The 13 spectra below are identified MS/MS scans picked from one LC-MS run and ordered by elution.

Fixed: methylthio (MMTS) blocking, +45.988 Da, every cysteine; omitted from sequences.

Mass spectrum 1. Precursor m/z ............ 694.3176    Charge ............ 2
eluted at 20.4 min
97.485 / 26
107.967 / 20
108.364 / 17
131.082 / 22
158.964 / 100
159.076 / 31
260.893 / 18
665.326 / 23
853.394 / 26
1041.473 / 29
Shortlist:
  SASTSTSTSTSTNR (fairly confident)
Share of listed intensity explained: 42%
Bond coverage: 4 of 13
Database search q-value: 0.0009
Observed mass: 1386.621 Da
Fragment ions:
b2: 159.076
y10: 1041.473
y8: 853.394
y6: 665.326
a2: 131.082

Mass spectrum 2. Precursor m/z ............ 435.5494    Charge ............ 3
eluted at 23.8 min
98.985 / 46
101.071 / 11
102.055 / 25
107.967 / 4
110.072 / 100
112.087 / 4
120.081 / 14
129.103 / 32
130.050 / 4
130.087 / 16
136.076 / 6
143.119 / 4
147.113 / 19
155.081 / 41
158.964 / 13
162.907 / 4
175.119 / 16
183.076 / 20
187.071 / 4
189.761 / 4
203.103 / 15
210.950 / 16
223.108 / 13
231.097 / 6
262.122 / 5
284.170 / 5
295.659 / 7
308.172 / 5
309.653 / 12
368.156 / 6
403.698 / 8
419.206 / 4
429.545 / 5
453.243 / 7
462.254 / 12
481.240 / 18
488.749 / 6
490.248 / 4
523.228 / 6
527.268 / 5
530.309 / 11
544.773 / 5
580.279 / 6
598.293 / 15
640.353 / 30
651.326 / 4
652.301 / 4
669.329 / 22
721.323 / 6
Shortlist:
  QAEGIHAAENHK (confident)
Share of listed intensity explained: 52%
Bond coverage: 6 of 11
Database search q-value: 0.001
Observed mass: 1303.626 Da
Fragment ions:
immonium H: 110.072
y1-18: 129.103
immonium E: 102.055
y6: 669.329
b2-17: 183.076
y1: 147.113
b5-18: 481.240
y1-17: 130.087
y5: 598.293
b6-18^2: 309.653
a1: 101.071
y7^2: 403.698
y9^2: 488.749
y5-18: 580.279
b4-18: 368.156
int(GIH): 308.172
precursor-18^3: 429.545
y2: 284.170
int(EG): 187.071
y6-17: 652.301

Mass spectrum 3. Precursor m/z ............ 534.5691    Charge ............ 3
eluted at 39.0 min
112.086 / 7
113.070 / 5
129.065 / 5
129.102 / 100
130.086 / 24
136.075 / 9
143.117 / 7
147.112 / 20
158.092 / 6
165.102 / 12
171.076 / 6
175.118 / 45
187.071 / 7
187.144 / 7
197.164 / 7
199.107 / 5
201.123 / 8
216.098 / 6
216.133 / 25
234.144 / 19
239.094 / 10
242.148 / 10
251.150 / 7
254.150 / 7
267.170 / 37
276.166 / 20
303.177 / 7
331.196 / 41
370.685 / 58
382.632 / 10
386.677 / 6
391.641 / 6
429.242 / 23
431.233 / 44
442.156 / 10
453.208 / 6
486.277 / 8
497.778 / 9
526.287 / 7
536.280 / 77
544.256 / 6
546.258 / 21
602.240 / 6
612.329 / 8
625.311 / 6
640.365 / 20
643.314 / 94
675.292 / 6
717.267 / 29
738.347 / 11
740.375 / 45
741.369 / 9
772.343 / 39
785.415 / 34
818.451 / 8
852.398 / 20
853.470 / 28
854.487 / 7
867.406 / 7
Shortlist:
  DNKDEDIPDNDPSK (confident)
Share of listed intensity explained: 29%
Bond coverage: 7 of 13
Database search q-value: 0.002
Observed mass: 1600.685 Da
Fragment ions:
y1-18: 129.102
y3: 331.196
y7: 772.343
b6: 717.267
y2-18: 216.133
y1-17: 130.086
y1: 147.112
y2: 234.144
int(PDND): 442.156
y7^2: 386.677
y6: 675.292
b5: 602.240
b3-17^2: 171.076

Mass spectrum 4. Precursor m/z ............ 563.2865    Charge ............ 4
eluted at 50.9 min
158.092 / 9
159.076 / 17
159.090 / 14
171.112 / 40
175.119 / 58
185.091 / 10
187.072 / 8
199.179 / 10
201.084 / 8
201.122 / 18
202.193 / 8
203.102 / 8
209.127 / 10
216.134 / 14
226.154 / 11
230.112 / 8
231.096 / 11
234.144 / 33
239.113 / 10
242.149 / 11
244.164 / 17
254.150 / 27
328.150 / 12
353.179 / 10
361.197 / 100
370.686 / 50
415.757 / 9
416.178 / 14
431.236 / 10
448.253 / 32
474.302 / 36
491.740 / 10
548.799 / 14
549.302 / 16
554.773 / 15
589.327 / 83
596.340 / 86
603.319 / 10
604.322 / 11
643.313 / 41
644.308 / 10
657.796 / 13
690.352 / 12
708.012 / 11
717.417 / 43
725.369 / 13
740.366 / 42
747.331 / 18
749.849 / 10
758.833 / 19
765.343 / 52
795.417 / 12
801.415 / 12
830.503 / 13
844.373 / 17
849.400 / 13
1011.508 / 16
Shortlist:
  KYGLSHDHTHDEIKDTVVR (fairly confident)
Share of listed intensity explained: 25%
Bond coverage: 8 of 18
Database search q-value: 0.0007
Observed mass: 2249.117 Da
Fragment ions:
y5: 589.327
y1: 175.119
y6: 717.417
y4: 474.302
b13-17^2: 758.833
b5: 549.302
y7: 830.503
y12^2: 725.369
y18^3: 708.012
y7^2: 415.757
y1-17: 158.092

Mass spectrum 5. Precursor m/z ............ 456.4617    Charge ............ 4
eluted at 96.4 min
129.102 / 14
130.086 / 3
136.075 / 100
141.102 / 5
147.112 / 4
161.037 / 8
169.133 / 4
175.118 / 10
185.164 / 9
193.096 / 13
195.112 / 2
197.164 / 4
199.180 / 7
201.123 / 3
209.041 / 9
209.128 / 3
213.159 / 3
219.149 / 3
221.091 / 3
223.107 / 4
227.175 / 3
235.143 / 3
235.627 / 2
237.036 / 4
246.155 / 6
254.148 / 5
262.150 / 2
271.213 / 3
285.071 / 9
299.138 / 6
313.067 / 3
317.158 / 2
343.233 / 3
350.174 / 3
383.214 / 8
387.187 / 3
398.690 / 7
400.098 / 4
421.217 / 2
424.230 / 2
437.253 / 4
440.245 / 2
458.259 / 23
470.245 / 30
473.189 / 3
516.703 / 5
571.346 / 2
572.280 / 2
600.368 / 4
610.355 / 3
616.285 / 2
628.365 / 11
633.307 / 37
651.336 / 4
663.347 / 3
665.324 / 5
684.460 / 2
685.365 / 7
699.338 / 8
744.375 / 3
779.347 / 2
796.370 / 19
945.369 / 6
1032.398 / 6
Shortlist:
  KITDLGYSCYYSHAR (confident)
Share of listed intensity explained: 71%
Bond coverage: 12 of 14
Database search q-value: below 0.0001
Observed mass: 1821.818 Da
Fragment ions:
immonium Y: 136.075
y5: 633.307
y4: 470.245
b4: 458.259
y6: 796.370
int(GY-28): 193.096
b6: 628.365
y1: 175.118
int(CY-28): 285.071
int(SC-28): 209.041
y3: 383.214
y6^2: 398.690
y7: 945.369
y2: 246.155
y8: 1032.398
y8^2: 516.703
int(SC): 237.036
a6: 600.368
int(YSC): 400.098
y7^2: 473.189
b6-18: 610.355
int(CY): 313.067
int(TDLG): 387.187
int(GY): 221.091
b3: 343.233
y5^2: 317.158
b5: 571.346
y5-17: 616.285
b4-18: 440.245
y4^2: 235.627
y6-17: 779.347

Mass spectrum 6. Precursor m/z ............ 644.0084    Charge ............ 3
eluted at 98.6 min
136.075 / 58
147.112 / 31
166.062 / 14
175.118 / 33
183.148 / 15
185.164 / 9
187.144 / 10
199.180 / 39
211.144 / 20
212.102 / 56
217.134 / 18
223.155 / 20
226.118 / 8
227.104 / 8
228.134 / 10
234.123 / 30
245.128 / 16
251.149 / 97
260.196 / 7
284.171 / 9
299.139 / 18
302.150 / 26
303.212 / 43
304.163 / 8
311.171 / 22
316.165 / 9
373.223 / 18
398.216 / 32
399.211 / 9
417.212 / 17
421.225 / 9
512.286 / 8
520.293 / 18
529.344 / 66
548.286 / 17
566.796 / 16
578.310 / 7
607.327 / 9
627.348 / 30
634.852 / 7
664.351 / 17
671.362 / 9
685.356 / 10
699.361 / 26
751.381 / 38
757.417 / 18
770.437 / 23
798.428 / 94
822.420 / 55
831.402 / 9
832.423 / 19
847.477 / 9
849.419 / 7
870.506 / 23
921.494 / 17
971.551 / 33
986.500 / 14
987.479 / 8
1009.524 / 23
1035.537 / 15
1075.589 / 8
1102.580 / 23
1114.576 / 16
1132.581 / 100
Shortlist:
  LHFGPFVPNVASGHSVHK (confident)
Share of listed intensity explained: 52%
Bond coverage: 12 of 17
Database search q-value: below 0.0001
Observed mass: 1929.003 Da
Fragment ions:
y11: 1132.581
b2: 251.149
b7: 798.428
int(PN): 212.102
y8: 822.420
y7: 751.381
b3: 398.216
y1: 147.112
b6: 699.361
int(FGP): 302.150
b9: 1009.524
a7: 770.437
int(VPN): 311.171
a2: 223.155
int(PF-28): 217.134
y9: 921.494
y6: 664.351
y11^2: 566.796
y11-18: 1114.576
int(PF): 245.128
y10: 1035.537
y2: 284.171
a6: 671.362
y5: 607.327

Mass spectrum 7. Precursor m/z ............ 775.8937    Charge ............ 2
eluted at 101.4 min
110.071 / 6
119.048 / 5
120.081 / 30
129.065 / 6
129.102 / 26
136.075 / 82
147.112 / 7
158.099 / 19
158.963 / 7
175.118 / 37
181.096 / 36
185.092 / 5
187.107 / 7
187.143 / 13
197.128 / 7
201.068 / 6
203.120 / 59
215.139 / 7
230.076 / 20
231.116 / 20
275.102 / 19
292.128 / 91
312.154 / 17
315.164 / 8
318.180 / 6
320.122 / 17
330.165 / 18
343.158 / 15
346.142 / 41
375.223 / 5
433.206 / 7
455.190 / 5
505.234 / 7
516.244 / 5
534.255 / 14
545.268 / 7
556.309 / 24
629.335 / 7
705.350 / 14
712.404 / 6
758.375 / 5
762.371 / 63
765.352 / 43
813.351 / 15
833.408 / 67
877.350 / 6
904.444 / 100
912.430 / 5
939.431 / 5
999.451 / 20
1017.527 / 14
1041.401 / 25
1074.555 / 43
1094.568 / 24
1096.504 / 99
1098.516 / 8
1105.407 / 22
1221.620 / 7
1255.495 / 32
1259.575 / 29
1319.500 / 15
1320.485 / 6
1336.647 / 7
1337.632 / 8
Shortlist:
  LTDFGLAAGTVSNER (confident)
Share of listed intensity explained: 36%
Bond coverage: 10 of 14
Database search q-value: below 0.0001
Observed mass: 1549.773 Da
Fragment ions:
y9: 904.444
y8: 833.408
y7: 762.371
y11: 1074.555
y1: 175.118
immonium F: 120.081
b3: 330.165
b3-18: 312.154
int(DFG): 320.122
b5: 534.255
y10: 1017.527
y6: 705.350
a2: 187.143
b2: 215.139
y4: 505.234
y12: 1221.620
int(DFGL): 433.206
b2-18: 197.128
y13: 1336.647
int(FGL): 318.180
b5-18: 516.244

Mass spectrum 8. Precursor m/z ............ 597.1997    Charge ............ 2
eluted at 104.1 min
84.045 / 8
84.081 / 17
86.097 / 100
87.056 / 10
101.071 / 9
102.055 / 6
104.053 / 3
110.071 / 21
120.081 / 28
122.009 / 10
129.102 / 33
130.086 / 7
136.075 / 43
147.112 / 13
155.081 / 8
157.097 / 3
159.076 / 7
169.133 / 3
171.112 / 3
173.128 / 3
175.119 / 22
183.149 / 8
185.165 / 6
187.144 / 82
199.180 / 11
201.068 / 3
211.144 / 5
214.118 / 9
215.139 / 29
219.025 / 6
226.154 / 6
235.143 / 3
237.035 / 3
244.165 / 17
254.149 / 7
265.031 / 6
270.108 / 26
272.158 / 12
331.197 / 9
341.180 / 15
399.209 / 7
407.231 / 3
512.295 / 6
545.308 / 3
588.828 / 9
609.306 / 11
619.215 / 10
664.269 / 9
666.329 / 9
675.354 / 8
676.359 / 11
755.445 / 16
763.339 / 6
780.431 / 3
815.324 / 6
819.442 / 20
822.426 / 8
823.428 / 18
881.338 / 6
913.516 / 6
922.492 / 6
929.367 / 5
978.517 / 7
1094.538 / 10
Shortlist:
  CDNCGMFSPK (confident)
Share of listed intensity explained: 24%
Bond coverage: 7 of 9
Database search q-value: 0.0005
Observed mass: 1192.385 Da
Fragment ions:
y1-18: 129.102
immonium F: 120.081
y2: 244.165
immonium K-17: 84.081
y1: 147.112
y5: 609.306
a1: 122.009
immonium N: 87.056
y6: 666.329
y3: 331.197
y1-17: 130.086
y7: 815.324
y2-18: 226.154
b2: 265.031
y8: 929.367
immonium M: 104.053
a2: 237.035

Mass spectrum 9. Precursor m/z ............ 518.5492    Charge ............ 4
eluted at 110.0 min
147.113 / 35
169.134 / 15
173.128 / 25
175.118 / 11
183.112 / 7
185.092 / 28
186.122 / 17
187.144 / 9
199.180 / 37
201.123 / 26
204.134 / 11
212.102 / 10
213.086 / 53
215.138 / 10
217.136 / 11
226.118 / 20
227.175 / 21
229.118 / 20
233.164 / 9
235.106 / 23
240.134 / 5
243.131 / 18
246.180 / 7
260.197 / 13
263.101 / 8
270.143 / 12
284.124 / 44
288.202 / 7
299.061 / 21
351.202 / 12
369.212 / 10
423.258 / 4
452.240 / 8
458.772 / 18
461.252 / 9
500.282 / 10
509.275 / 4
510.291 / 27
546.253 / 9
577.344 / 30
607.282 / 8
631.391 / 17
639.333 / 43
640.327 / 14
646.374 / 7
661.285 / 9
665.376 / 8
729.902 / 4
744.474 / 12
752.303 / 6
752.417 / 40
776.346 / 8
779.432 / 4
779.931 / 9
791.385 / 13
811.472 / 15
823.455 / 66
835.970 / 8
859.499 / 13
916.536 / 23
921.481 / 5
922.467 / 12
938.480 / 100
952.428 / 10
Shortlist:
  LSSLLVEKDNLDINTLRK (confident)
Share of listed intensity explained: 15%
Bond coverage: 9 of 17
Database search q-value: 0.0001
Observed mass: 2070.168 Da
Fragment ions:
y1: 147.113
b2: 201.123
a2: 173.128
y5: 631.391
y7: 859.499
y6: 744.474
b3-18: 270.143
y11^2: 665.376
y14^2: 835.970
b2-18: 183.112
y13^2: 779.432
y12^2: 729.902

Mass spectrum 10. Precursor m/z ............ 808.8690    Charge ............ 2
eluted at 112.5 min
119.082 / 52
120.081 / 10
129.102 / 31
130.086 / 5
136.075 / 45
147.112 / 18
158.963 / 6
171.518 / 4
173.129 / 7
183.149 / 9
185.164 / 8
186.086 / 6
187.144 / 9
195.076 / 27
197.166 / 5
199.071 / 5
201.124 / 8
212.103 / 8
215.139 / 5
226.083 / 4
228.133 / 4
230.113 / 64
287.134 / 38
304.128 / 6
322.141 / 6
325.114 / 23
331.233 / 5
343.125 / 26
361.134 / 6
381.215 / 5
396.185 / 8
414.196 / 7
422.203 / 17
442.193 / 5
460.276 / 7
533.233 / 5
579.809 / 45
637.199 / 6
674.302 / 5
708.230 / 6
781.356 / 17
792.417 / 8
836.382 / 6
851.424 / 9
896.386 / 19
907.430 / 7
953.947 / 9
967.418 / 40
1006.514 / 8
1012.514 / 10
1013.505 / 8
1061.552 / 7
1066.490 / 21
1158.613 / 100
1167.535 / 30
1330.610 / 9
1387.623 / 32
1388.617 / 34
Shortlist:
  TQGYTVADCTAEAIK (confident)
Share of listed intensity explained: 47%
Bond coverage: 10 of 14
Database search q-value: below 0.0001
Observed mass: 1615.723 Da
Fragment ions:
b2: 230.113
immonium Y: 136.075
y9: 967.418
b3: 287.134
y13 13C: 1388.617
y13: 1387.623
y1-18: 129.102
y11: 1167.535
y10: 1066.490
y8: 896.386
y1: 147.112
y7: 781.356
y12: 1330.610
b2-18: 212.103
y4: 460.276
int(GYT): 322.141
b8: 836.382
int(GYT-18): 304.128
y1-17: 130.086
y3: 331.233
b5-18: 533.233

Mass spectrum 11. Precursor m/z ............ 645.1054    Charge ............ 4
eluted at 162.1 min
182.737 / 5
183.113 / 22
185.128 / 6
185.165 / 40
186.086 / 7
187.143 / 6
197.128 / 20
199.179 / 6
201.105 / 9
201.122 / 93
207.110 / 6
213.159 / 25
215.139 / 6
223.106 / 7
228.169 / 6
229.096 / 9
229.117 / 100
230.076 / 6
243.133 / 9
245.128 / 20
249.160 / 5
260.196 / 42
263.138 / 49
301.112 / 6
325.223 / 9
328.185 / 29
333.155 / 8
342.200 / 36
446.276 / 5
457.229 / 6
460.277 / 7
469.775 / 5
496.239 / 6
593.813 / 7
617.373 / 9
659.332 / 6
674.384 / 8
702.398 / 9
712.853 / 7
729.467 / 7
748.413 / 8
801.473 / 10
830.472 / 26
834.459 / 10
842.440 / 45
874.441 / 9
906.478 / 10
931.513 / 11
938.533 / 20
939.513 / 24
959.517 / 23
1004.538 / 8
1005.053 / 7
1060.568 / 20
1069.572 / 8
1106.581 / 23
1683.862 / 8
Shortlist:
  IDLVEPVKPFIEQMHVELAELK (confident)
Share of listed intensity explained: 65%
Bond coverage: 11 of 21
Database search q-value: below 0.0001
Observed mass: 2576.392 Da
Fragment ions:
b2: 229.117
a2: 201.122
y14^2: 842.440
y2: 260.196
int(LV-28): 185.165
b3: 342.200
int(DLV): 328.185
int(LV): 213.159
y8: 938.533
int(PV): 197.128
int(PF): 245.128
y18-17^2: 1060.568
y7: 801.473
y15^2: 906.478
y6: 702.398
b11-18^2: 617.373
int(PVK): 325.223
int(IE): 243.133
b7-18: 748.413
y9: 1069.572
y14: 1683.862
y17^2: 1004.538
y4: 460.277
int(DLVE): 457.229
int(IE-28): 215.139
int(VK): 228.169
int(LA): 185.128
y8^2: 469.775

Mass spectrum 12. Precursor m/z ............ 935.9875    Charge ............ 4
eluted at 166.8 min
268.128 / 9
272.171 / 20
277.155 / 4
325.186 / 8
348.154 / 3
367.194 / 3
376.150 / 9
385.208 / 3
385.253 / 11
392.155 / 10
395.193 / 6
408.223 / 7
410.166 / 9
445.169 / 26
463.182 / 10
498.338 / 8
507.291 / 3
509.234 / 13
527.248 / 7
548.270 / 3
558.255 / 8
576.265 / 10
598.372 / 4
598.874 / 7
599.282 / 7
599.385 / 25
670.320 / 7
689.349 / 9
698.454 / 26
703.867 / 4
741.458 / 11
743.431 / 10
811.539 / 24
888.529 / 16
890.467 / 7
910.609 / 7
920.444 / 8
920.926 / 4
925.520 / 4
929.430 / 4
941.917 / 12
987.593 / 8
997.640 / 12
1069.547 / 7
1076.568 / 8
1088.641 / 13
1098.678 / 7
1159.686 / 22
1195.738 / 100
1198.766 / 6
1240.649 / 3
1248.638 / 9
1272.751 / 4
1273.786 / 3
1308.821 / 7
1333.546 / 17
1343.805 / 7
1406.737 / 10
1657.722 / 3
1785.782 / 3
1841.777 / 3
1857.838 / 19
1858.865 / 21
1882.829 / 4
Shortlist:
  VDSNSDNNSSNKAPNITVPDYSIIPTSVLVTLLPR (fairly confident)
Share of listed intensity explained: 50%
Bond coverage: 14 of 34
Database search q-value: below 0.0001
Observed mass: 3739.921 Da
Fragment ions:
y11: 1195.738
y6: 698.454
y5: 599.385
y7: 811.539
y2: 272.171
b18: 1857.838
b13: 1333.546
y9: 997.640
y3: 385.253
int(PDYS): 463.182
int(PDYSI): 576.265
int(PDY): 376.150
int(PDYSII): 689.349
y4: 498.338
int(PNI): 325.186
y12: 1308.821
y8: 910.609
y10: 1098.678
b18^2: 929.430
y11^2: 598.372
b16: 1657.722
int(PTSV): 385.208

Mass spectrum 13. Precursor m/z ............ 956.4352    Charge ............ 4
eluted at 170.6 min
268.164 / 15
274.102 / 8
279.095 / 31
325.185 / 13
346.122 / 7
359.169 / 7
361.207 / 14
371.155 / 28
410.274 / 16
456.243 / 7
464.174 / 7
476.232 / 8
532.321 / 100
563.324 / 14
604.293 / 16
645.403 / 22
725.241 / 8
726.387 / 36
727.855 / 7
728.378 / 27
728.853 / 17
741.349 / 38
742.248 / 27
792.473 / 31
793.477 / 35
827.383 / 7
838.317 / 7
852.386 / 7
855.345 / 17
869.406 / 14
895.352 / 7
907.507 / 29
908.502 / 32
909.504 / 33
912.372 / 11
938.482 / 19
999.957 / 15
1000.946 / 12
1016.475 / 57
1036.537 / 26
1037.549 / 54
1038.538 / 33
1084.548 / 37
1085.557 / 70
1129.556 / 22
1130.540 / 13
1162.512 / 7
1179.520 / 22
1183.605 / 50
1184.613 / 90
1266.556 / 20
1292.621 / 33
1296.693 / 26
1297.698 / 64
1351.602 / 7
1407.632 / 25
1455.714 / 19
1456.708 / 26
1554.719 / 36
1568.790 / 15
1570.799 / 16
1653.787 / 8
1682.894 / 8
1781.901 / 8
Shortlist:
  DYYGNEIGPLGISADQMTDEVFDYIFQHQDDVK (confident)
Share of listed intensity explained: 30%
Bond coverage: 16 of 32
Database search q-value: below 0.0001
Observed mass: 3821.712 Da
Fragment ions:
y8: 1016.475
y6: 741.349
y12: 1554.719
b12: 1292.621
b2: 279.095
y11: 1407.632
y9: 1129.556
b11: 1179.520
b7: 855.345
y5: 604.293
y16^2: 999.957
int(IGP): 268.164
y7: 869.406
y3: 361.207
int(GPLG): 325.185
b8: 912.372
int(SAD): 274.102
b6-17: 725.241
y4: 476.232
y13: 1653.787
y7-17: 852.386
b11-17: 1162.512
b7-17: 838.317
int(YGNE): 464.174
int(TDE): 346.122
b8-17: 895.352
y13^2: 827.383

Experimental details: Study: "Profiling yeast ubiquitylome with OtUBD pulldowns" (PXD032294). The biological source of the sample is Saccharomyces cerevisiae. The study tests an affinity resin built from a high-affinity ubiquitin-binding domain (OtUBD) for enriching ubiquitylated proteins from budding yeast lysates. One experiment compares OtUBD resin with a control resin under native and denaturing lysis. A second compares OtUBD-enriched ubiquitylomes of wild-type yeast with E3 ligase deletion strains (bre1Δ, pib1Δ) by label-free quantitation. Conditions of this sample: material: whole cell lysate, affinity pulldown eluate; medium: YPD; time: mid-exponential phase. Proteins were subjected to digestion with trypsin. Instrument | Q Exactive.